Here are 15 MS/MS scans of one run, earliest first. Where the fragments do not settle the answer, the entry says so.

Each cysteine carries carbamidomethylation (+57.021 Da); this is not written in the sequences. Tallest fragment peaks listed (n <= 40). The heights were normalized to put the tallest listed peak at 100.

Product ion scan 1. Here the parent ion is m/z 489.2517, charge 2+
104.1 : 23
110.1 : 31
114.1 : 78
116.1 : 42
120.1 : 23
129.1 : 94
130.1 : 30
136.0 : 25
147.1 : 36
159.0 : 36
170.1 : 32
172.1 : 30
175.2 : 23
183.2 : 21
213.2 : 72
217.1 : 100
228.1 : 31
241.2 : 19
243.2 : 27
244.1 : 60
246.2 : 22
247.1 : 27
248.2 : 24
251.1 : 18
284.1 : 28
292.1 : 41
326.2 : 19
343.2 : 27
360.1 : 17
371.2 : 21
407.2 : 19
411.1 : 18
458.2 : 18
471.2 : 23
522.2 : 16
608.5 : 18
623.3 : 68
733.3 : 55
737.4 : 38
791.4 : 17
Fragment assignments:
- y1, 116.1
- Imm-Y, 136.0
- b2, 228.1
- y2, 244.1
- y3, 407.2
- y4, 522.2
Best hit: INEVDYKP
Chance of being right: 90%
Runners-up: n/a

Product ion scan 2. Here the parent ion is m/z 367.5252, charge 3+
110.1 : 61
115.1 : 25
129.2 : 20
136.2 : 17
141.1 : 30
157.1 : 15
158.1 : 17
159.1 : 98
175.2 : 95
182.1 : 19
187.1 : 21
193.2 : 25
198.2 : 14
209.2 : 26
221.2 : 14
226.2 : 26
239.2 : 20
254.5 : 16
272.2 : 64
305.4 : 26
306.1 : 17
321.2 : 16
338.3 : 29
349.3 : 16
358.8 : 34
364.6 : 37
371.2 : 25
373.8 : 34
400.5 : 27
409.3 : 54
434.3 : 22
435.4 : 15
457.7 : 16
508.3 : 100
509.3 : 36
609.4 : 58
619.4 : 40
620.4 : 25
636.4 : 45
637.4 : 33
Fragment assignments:
- Imm-H, 110.1
- y1-H2O, 157.1
- y1-NH3, 158.1
- a2, 159.1
- y1, 175.2
- b2, 187.1
- y2, 272.2
- y5^2, 305.4
- y3, 371.2
- y6^2, 373.8
- y7^2, 409.3
- y8^2, 457.7
- y4, 508.3
- y4 iso1, 509.3
- y5, 609.4
Best hit: DAPAHTHVPR
Chance of being right: 99%
Runners-up: n/a

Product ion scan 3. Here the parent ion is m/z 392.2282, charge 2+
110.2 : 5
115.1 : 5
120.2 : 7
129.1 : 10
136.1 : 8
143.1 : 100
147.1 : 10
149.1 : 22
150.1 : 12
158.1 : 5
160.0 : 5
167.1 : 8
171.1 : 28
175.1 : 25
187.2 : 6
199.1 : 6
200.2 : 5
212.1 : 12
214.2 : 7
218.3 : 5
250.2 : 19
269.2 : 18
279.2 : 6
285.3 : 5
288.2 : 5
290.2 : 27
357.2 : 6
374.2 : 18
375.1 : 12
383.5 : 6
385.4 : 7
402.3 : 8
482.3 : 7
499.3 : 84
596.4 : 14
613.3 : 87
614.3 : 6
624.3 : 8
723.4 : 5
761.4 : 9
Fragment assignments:
- a2, 143.1
- y1-NH3, 158.1
- b2, 171.1
- y1, 175.1
- y4^2, 250.2
- b3, 285.3
- y2, 288.2
- y3, 402.3
- y4-NH3, 482.3
- y4, 499.3
- y5-NH3, 596.4
- y5, 613.3
- y5 iso1, 614.3
Best hit: AVNPNIR
Chance of being right: 99%
Runners-up: n/a

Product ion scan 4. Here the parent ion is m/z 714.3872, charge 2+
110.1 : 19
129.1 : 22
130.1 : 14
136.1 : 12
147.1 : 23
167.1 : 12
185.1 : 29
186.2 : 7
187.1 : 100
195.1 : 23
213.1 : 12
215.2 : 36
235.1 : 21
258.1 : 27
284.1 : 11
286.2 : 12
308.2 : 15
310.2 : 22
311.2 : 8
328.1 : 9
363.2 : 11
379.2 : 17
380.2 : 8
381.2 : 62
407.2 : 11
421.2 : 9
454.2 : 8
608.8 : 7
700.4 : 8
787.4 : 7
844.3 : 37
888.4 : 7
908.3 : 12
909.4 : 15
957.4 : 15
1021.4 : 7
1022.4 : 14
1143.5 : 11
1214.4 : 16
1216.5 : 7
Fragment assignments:
- Imm-H, 110.1
- y1-H2O, 129.1
- Imm-Y, 136.1
- y1, 147.1
- a2, 185.1
- b2-H2O, 195.1
- b2, 213.1
- y2, 310.2
- a4, 379.2
- b4, 407.2
- y3-H2O, 421.2
- y8, 908.3
- y9, 1021.4
Best hit: VIGHLANGNLEYK
Chance of being right: 90%
Runners-up: n/a

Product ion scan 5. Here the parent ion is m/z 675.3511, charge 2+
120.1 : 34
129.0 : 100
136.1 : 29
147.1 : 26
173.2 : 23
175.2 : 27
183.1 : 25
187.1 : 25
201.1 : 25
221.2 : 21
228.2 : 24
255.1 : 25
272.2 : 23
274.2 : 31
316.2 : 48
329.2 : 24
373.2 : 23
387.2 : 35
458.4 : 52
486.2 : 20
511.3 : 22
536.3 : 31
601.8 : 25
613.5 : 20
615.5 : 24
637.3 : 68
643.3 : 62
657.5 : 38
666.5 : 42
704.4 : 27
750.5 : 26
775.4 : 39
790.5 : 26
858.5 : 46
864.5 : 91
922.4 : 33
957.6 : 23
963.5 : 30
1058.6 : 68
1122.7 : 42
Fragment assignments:
- y1, 175.2
- b2, 228.2
- y2-NH3, 255.1
- y2, 272.2
- b3, 329.2
- y4, 458.4
- y9^2, 511.3
- parent-H2O^2, 666.5
- y6, 704.4
- y7, 775.4
- y8, 922.4
- y10, 1122.7
Best hit: KVTVM[Oxidation]AMDSVPR
Chance of being right: 99%
Runners-up: n/a

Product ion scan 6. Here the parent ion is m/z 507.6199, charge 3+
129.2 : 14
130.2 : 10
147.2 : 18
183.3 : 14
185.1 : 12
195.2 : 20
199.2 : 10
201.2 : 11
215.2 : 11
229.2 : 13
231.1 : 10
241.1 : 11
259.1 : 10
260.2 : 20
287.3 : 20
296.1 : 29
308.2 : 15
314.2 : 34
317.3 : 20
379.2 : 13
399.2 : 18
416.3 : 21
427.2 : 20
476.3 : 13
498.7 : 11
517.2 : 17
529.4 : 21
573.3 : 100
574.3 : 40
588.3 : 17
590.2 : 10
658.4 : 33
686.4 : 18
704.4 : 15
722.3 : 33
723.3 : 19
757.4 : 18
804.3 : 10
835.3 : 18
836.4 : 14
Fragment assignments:
- y1, 147.2
- b2 or y3^2, 195.2
- y2, 260.2
- y5^2, 287.3
- b3, 308.2
- b4, 379.2
- y4, 476.3
- y5, 573.3
- y5 iso1, 574.3
- y6, 686.4
- b8-H2O, 704.4
- b8, 722.3
- b8 iso1, 723.3
Best hit: GHIAGATNLLPSEIK
Chance of being right: 99%
Runners-up: n/a

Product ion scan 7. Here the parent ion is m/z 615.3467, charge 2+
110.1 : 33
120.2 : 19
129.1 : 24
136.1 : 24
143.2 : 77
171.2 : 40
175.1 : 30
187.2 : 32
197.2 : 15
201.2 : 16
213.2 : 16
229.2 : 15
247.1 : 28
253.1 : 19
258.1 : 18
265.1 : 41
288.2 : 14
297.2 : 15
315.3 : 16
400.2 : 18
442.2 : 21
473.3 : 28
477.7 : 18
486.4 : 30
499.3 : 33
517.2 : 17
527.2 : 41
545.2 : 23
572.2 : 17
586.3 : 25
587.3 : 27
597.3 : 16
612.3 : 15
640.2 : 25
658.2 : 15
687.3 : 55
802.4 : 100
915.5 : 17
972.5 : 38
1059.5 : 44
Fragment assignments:
- a2, 143.2
- b2, 171.2
- y1, 175.1
- b3, 258.1
- y2, 288.2
- b4-H2O, 297.2
- b4, 315.3
- a5, 400.2
- y4, 473.3
- y5, 586.3
- y6, 687.3
- y7, 802.4
- y8, 915.5
- y9, 972.5
- y10, 1059.5
Best hit: GLSGLDTLNALR
Chance of being right: 99%
Runners-up: n/a

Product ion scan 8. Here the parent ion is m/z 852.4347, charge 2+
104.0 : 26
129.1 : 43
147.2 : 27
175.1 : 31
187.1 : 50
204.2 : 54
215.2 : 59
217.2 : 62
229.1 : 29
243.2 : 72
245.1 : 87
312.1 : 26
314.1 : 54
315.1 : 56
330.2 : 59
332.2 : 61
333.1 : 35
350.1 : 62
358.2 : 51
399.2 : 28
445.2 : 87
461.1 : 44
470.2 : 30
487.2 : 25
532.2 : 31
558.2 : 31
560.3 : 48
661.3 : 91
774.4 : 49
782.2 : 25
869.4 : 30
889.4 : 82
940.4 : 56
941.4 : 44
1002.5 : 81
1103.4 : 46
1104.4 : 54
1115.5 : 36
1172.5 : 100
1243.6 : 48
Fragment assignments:
- y1-H2O, 129.1
- y1, 147.2
- y2, 204.2
- y3-H2O, 314.1
- b3-H2O or y3-NH3, 315.1
- y3, 332.2
- y4, 445.2
- b4, 461.1
- b5, 532.2
- y10^2, 558.2
- y5, 560.3
- y6, 661.3
- y7, 774.4
- y8, 889.4
- y9, 1002.5
- y10, 1115.5
- y11, 1172.5
- y12, 1243.6
Best hit: MSNQAGLLDITDLQGK
Chance of being right: 99%
Runners-up: n/a

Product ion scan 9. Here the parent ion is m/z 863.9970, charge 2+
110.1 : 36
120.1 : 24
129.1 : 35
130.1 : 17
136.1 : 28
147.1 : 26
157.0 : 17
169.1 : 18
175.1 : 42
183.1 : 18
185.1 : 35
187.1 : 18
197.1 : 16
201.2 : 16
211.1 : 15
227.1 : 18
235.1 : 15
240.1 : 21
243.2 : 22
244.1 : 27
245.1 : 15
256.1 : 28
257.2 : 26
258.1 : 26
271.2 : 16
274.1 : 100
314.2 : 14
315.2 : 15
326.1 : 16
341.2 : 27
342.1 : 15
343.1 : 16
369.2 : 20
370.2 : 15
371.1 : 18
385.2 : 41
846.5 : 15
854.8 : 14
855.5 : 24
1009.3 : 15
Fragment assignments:
- a1, 129.1
- y1-H2O, 157.0
- y1, 175.1
- y2-H2O, 256.1
- y2, 274.1
- y3-H2O, 371.1
- b3, 385.2
- parent-H2O^2, 854.8
Best hit: RIDVVINQVTISDVR
Chance of being right: 60%
Runners-up: something unlisted - 40%

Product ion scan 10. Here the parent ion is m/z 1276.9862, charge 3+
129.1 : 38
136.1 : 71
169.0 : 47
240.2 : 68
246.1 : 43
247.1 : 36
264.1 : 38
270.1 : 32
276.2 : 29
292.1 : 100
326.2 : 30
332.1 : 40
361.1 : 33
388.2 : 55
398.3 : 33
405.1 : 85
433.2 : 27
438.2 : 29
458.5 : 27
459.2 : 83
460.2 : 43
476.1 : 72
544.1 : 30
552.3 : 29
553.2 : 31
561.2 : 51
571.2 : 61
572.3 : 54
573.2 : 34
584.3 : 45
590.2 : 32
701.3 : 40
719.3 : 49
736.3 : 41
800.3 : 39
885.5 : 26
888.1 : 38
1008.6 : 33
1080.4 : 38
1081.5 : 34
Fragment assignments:
- y1-H2O, 129.1
- Imm-Y, 136.1
- y2, 246.1
- a2, 264.1
- b2, 292.1
- y3, 361.1
- b3, 405.1
- b4, 476.1
- y5, 571.2
- b6, 736.3
- y8, 885.5
- y17^2 or y26^3, 888.1
Best hit: QYIAIM[Oxidation]PGDYQGTVYVPAAPGSLTLYGTGEKPIDVK
Chance of being right: 90%
Runners-up: n/a

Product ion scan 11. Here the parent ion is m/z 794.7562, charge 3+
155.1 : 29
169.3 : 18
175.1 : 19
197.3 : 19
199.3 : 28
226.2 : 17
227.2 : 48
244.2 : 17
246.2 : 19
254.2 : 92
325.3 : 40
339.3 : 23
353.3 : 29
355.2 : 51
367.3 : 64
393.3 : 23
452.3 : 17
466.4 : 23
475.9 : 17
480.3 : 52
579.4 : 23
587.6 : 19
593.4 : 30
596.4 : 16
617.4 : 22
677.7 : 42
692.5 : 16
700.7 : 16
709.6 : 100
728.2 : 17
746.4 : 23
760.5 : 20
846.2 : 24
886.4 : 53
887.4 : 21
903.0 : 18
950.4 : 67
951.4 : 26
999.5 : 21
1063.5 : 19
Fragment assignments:
- a2, 169.3
- y1, 175.1
- y3^2 or b2, 197.3
- a3, 226.2
- y2, 246.2
- b3, 254.2
- a4, 325.3
- b4, 353.3
- y3, 393.3
- b5, 466.4
- y8^2, 475.9
- b6, 579.4
- b12-H2O^2, 587.6
- b12^2 or y10^2, 596.4
- y5, 617.4
- y18^3, 677.7
- b7, 692.5
- y12^2, 709.6
- y6, 746.4
- y15^2, 846.2
- y8, 950.4
- y8 iso1, 951.4
- y9, 1063.5
Best hit: VPGVLLLTATPEQLGM[Oxidation]ESHFAR
Chance of being right: 99%
Runners-up: n/a

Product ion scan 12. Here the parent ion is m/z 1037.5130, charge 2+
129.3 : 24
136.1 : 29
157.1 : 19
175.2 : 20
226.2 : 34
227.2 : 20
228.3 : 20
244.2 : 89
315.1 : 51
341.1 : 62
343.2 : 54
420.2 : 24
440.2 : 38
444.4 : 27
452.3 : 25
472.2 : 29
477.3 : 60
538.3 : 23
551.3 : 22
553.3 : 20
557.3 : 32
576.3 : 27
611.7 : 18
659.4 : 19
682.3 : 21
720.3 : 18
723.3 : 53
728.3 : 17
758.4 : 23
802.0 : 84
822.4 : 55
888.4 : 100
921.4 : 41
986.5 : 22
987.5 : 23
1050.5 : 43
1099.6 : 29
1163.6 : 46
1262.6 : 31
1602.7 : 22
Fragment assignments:
- y1-H2O, 157.1
- y1, 175.2
- b3-H2O, 226.2
- b3, 244.2
- a4, 315.1
- b4, 343.2
- y4, 420.2
- b5, 472.2
- y5, 477.3
- b6-H2O, 551.3
- y6, 576.3
- y7, 723.3
- y15^2, 802.0
- y8, 822.4
- y9, 921.4
- y10, 1050.5
- y11, 1163.6
- y12, 1262.6
- y15, 1602.7
Best hit: DAGVEPQDVLEVVM[Oxidation]VGGSTR
Chance of being right: 99%
Runners-up: n/a

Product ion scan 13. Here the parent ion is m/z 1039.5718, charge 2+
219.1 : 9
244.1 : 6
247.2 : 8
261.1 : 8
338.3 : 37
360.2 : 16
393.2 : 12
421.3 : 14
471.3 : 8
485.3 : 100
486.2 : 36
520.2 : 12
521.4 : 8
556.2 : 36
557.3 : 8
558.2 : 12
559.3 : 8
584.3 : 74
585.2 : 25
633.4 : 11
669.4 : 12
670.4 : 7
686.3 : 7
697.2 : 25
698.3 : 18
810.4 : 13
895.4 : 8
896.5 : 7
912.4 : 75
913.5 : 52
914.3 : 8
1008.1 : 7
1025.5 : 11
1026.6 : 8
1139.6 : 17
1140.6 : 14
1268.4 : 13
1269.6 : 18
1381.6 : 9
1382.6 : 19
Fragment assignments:
- y2, 244.1
- b3, 338.3
- y4, 471.3
- b4, 485.3
- b4 iso1, 486.2
- a5, 556.2
- y5, 558.2
- b5, 584.3
- b5 iso1, 585.2
- a6 or y6-NH3, 669.4
- y6, 686.3
- b6, 697.2
- b7, 810.4
- y8-NH3, 895.4
- y8, 912.4
- y8 iso1, 913.5
- y9, 1025.5
- y9 iso1, 1026.6
- y10, 1139.6
- y10 iso1, 1140.6
- y11, 1268.4
- y12, 1381.6
Best hit: [Gln->pyro-Glu]-QLLM[Oxidation]VLLENIPEQSARPK
Chance of being right: 99%
Runners-up: n/a

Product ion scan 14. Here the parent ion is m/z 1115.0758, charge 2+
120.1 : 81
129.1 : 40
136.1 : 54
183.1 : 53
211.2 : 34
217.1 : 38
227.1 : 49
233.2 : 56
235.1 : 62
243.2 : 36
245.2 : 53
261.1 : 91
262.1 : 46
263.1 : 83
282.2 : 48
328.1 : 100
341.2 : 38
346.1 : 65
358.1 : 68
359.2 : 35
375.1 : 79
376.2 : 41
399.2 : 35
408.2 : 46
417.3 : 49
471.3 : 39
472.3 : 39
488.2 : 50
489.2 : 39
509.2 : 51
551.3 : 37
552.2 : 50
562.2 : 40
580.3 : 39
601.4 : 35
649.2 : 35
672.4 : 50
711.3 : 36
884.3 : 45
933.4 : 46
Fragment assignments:
- Imm-F, 120.1
- y1-H2O, 129.1
- a2, 233.2
- y2 or b2, 261.1
- y3, 375.1
- b3, 408.2
- y4, 488.2
- b4, 509.2
- b5, 580.3
- y5, 601.4
- y6, 672.4
- b6, 711.3
- y8, 933.4
Best hit: YPFTAMTGVNTLFNALLNNK
Chance of being right: 99%
Runners-up: n/a

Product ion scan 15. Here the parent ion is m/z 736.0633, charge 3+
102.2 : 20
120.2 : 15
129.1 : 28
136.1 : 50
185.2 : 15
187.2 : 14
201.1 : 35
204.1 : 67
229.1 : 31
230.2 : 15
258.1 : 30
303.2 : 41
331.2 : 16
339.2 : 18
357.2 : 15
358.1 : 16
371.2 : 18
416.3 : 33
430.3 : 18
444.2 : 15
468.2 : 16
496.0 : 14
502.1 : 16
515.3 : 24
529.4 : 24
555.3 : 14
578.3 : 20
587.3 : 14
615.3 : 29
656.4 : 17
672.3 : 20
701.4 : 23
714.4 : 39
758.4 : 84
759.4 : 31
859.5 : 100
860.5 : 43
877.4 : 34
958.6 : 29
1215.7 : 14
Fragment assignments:
- y1-H2O, 129.1
- Imm-Y, 136.1
- y2-NH3, 187.2
- a2, 201.1
- y2, 204.1
- b2, 229.1
- y3, 303.2
- b3, 358.1
- y4, 416.3
- y9^2, 430.3
- b9^2, 496.0
- b5, 502.1
- y5, 529.4
- a6, 587.3
- b6, 615.3
- y14-NH3^2 or y14-H2O^2, 656.4
- y7, 701.4
- b7, 714.4
- y8, 758.4
- y8 iso1, 759.4
- y9, 859.5
- y9 iso1, 860.5
- b8, 877.4
- y10, 958.6
- y13, 1215.7
Best hit: LDESGIVYIGAEVTGGDILVGK selected as M+1
Chance of being right: 90%
Runners-up: n/a

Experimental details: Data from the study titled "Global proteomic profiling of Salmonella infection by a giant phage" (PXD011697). The sample was obtained from Salmonella phage SPN3US. Sample conditions: material: cells; medium: M9CA medium with glucose. Proteins were cut into peptides with trypsin. Analysis was carried out on Orbitrap Fusion Lumos. Fragments were measured at unit resolution, so match them within 0.5 m/z.